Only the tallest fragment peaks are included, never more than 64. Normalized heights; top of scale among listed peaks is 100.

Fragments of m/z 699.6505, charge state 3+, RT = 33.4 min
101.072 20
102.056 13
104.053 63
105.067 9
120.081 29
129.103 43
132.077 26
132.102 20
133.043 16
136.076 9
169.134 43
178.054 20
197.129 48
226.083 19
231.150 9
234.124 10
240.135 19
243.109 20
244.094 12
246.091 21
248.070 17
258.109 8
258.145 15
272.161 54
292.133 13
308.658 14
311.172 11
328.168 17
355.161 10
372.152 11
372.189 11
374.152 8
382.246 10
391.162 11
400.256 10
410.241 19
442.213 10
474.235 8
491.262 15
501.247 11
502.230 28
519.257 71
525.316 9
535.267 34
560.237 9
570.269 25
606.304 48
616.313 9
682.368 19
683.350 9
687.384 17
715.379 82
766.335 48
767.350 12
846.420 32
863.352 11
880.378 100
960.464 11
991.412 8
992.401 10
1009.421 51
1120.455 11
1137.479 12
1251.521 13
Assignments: y1 at 132.102, y2 at 292.133, y4 at 535.267, y5 at 606.304, y6 at 766.335, y7 at 880.378, y8 at 1009.421, y9 at 1137.479, y10 at 1251.521, b2 at 258.145, b3 at 372.189, b4 at 519.257, b5 at 616.313, b5++ at 308.658, b6 at 715.379, b7 at 846.420, b8 at 960.464, y7-NH3 at 863.352, y8-H2O at 991.412, y8-NH3 at 992.401, y9-NH3 at 1120.455, y9-H2O++ at 560.237, b2-H2O at 240.135, b3-NH3 at 355.161, b4-H2O at 501.247, b4-NH3 at 502.230, a4 at 491.262, a6 at 687.384, int PV-CO at 169.134, int PV at 197.129, int EN-H2O at 226.083, int NQ at 243.109, int EN at 244.094, int MN at 246.091, int SC[Carbamidomethyl] at 248.070, int QE at 258.109, int PVM at 328.168, int NQE at 372.152, int MNQ at 374.152, int ENF at 391.162, int PVMN at 442.213, int PVMNQ at 570.269, imm Q at 101.072, imm E at 102.056, imm M at 104.053, imm F at 120.081, imm C(cam) at 133.043
Candidate peptides: {"KENFPVMNQENC[Carbamidomethyl]ARSC[Carbamidomethyl]L": "secure"}
Modifications: carbamidomethylation on C12 and carbamidomethylation on C16
Chemical formula: C85H137N27O29S3
Theoretical neutral mass: 2095.9238 Da
Precursor mass error: +2.8 ppm
Backbone bonds with an ion: 14 of 16
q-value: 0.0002
Order not shown by the fragments: K1-E2, R14-S15

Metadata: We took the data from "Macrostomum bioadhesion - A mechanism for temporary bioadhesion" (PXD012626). The origin of the sample is Macrostomum lignano. Footprint, tail tissue or PNA pull-down proteins reduced (DTT), alkylated (iodoacetamide), digested with trypsin, chymotrypsin, V8, LysC or LysN, ZipTip C18 cleanup; nano-HPLC C18 column coupled to Q Exactive. The enzyme used for digestion was Lys-N. Fragmentation: HCD; instrument: Q Exactive.